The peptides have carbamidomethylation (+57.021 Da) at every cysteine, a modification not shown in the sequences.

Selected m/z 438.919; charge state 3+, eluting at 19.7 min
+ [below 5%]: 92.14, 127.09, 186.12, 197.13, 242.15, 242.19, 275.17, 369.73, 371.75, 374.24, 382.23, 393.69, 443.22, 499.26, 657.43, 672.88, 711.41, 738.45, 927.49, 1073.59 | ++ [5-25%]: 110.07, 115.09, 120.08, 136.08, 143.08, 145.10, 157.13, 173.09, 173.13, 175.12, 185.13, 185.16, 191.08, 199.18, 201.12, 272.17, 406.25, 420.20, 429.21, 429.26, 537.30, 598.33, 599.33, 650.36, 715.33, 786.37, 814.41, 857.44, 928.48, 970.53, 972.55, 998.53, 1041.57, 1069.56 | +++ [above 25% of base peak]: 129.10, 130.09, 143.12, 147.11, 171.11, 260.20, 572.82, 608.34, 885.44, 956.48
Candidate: VAATDDRINVIK
Assignment confidence: 0.99
Mods: none
Molecular formula: C56H99N17O19
Theoretical neutral mass: 1313.7303 Da
Neutral mass: 1313.735 Da
Residues the ladder does not order: R7-N9
Identified fragments: 115.09 is internal AA-CO | 129.10 is y1-H2O | 130.09 is y1-NH3 | 143.08 is internal AA | 143.12 is a2 | 145.10 is internal AT-CO | 147.11 is y1 | 171.11 is b2 | 173.09 is internal AT | 242.15 is b3 | 242.19 is y2-H2O | 260.20 is y2 | 371.75 is y6++ | 429.26 is y7++ | 499.26 is internal DRIN | 537.30 is y9++ | 572.82 is y10++ | 599.33 is y11-H2O++ | 608.34 is y11++ | 928.48 is a9 | 956.48 is b9 | 972.55 is y8 | 1073.59 is y9

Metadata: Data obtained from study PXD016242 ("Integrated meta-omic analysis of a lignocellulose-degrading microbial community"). Protease: trypsin. Recorded with HCD fragmentation (instrument: Q Exactive).